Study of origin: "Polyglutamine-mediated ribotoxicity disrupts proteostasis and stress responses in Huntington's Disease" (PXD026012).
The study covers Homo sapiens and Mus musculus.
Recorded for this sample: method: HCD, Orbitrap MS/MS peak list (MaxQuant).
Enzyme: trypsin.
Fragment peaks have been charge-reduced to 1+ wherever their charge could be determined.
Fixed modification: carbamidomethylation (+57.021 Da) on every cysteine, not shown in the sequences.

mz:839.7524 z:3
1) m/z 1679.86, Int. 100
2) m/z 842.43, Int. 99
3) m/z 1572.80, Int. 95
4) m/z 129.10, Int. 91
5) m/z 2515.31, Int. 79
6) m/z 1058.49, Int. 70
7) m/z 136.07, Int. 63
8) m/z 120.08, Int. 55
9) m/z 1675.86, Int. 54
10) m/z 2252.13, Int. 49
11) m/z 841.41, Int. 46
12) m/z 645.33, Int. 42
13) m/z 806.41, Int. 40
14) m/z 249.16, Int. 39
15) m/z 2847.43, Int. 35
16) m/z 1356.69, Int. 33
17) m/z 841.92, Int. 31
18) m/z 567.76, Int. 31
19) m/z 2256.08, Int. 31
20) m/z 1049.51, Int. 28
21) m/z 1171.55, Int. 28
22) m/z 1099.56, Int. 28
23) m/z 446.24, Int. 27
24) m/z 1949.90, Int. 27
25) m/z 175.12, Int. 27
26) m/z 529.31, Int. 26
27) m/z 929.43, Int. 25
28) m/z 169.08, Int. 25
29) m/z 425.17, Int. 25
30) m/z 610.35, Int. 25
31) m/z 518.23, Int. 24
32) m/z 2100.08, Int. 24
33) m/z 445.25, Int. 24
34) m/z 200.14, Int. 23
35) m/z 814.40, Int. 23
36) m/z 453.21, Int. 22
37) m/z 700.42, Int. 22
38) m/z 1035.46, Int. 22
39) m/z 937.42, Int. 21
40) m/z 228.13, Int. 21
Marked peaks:
175.12 y1 +R
529.31 y5
814.40 y8 +NGN
929.43 y9 +D
1058.49 y10 +E
1171.55 y11 +I
1035.46 b9
518.23 b9^2
567.76 b10^2 +V
120.08 imm(F)
Matches:
  MTPKFDSNNVVLIEDNGNPVGTR [0.90]
PTMs: none
Calculated mass: 2516.2329 Da
Protein: Large ribosomal subunit protein uL14m (Mrpl14, Q9D1I6)
Position in protein: 96-118